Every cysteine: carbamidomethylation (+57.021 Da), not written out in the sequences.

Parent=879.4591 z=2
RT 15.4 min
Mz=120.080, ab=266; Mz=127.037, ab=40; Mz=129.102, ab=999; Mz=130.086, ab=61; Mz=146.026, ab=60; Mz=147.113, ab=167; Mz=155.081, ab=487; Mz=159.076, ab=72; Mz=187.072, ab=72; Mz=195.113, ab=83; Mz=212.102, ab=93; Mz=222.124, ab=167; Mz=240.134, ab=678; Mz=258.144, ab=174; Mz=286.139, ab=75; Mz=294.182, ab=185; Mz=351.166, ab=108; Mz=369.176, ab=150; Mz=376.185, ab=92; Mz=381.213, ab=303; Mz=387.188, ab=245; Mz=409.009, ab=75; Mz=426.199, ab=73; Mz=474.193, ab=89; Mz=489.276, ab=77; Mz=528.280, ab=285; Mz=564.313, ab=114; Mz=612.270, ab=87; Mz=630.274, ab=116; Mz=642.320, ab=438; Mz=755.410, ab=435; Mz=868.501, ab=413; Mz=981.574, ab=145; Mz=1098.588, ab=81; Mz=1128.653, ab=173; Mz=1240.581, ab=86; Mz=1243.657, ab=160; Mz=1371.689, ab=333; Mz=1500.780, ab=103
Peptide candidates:
1. EKEGADFILLNFSFK | near certain, 99%
Monoisotopic mass: 1756.9036 Da; Precursor mass error: +0.0 ppm; Cleavages seen: 12 of 14; Order taken from the database: E1-K2, G4-A5
Annotation: y1 +K = 147.113, y2 +F = 294.182, y3 +S = 381.213, y4 +F = 528.280, y5 +N = 642.320, y6 +L = 755.410, y7 +L = 868.501, y8 +I = 981.574, y9 +F = 1128.653, y10 +D = 1243.657, y13 +EGA = 1500.780, b2 +EK = 258.144, b3 +E = 387.188, b6 +GAD = 630.274, y1-H2O = 129.102, y1-NH3 = 130.086, b2-H2O = 240.134, b3-H2O = 369.176, b4-H2O = 426.199, b6-H2O = 612.270, b10-H2O = 1098.588, int. EG-CO = 159.076, int. EG = 187.072, int. DFI = 376.185, imm(F) = 120.080

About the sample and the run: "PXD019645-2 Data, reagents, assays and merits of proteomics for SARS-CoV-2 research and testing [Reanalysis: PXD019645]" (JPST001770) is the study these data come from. The enzyme used for digestion was trypsin. Acquisition was done on Orbitrap Fusion Lumos.